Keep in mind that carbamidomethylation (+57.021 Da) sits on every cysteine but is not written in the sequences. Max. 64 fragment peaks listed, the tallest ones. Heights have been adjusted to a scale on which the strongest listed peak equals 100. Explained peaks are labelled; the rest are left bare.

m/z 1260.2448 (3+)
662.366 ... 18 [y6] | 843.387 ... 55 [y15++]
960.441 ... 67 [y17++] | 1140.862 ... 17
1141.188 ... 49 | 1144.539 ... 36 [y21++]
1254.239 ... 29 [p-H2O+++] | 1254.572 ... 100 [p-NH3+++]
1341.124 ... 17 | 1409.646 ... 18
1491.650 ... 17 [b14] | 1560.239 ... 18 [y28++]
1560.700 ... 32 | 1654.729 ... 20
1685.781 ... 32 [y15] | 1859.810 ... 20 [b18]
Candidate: TAADLGMTNSHFMNPTGLPHPEHYSSAHDMATLAR
Probability correct: 60%
Precursor neutral mass: 3777.713 Da

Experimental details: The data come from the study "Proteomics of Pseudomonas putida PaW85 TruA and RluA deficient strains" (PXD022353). Source species: Pseudomonas putida KT2440. The digest was prepared with trypsin. Spectrometer: LTQ Orbitrap XL.